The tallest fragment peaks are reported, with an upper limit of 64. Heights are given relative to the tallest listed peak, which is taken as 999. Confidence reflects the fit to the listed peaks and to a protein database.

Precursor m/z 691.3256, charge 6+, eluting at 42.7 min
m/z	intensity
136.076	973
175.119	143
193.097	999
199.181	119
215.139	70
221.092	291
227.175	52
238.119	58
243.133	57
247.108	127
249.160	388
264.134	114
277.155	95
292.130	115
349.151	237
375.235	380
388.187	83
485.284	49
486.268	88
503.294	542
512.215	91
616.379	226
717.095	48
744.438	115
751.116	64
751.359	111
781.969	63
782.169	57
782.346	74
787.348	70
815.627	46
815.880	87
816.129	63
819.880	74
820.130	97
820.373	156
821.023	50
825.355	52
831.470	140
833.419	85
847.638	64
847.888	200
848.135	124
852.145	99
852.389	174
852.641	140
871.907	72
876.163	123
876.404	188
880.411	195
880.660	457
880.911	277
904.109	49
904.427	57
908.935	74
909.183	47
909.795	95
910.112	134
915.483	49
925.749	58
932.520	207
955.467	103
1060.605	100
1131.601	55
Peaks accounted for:
y1 +R: 175.12
y3 +SI: 375.24
y4 +Q: 503.29
y5 +I: 616.38
y6 +Q: 744.44
y7 +S: 831.47
y8 +T: 932.52
y20^3: 833.42
y24^3: 955.47
b2 +GY: 221.09
b3 +Q: 349.15
b4 +Y: 512.22
y4-H2O: 485.28
y4-NH3: 486.27
y8-NH3: 915.48
a2: 193.10
internal-IL-CO: 199.18
internal-LE-CO: 215.14
internal-IL: 227.18
internal-LE: 243.13
internal-YI-CO: 249.16
internal-YQ-CO: 264.13
internal-YI: 277.16
internal-YQ: 292.13
imm(Y): 136.08
Best candidate: GYQYILEC[Carbamidomethyl]DHHGGDYKHWREWGSHAQTSQIQSIR [90%]
PTMs: carbamidomethylation on C8; Formula: C182H260N56O55S; Monoisotopic mass: 4141.8990 Da; Share of listed intensity explained: 58%; Measured neutral mass: 4141.910 Da

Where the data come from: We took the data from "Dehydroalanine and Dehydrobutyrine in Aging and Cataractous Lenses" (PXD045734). The specimen is from Homo sapiens. The sample: material: lens fiber cells; extract: urea-soluble fraction; lens region: inner nucleus. Digestion protease: trypsin. Spectra from Q Exactive, fragmentation method HCD.